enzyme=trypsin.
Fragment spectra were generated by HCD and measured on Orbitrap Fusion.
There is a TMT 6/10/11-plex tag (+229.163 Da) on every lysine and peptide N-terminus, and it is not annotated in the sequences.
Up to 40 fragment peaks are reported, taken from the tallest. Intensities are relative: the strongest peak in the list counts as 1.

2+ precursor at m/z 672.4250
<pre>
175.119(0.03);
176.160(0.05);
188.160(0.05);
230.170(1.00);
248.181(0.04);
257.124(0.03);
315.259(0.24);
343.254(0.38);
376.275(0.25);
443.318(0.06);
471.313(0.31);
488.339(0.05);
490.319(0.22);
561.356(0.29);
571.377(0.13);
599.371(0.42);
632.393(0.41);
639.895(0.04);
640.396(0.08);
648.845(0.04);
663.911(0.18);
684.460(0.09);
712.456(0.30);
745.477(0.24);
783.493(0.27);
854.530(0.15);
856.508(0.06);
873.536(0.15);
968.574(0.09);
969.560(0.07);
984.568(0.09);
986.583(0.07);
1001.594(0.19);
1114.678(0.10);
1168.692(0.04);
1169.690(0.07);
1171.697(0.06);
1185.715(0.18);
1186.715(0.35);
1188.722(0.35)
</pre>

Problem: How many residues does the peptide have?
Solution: The peptide has 8 residues.

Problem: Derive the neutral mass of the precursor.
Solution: Result 1342.835 Da; calc: (m/z − 1.00728) × 2.

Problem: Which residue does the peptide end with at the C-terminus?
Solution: Residue: lysine (K).

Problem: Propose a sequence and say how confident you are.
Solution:
1. LQQLAANK | 0.99

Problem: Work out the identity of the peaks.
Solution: 376.275 -> y(1), 490.319 -> y(2), 561.356 -> y(3), 632.393 -> y(4), 745.477 -> y(5), 873.536 -> y(6), 1001.594 -> y(7), 343.254 -> b(1), 471.313 -> b(2), 599.371 -> b(3), 712.456 -> b(4), 783.493 -> b(5), 854.530 -> b(6), 968.574 -> b(7), 856.508 -> y(6)-NH3, 984.568 -> y(7)-NH3, 315.259 -> a(1), 443.318 -> a(2), 571.377 -> a(3), 684.460 -> a(4), 663.911 -> precursor-NH3²⁺, 257.124 -> QQ internal, 230.170 -> whole tag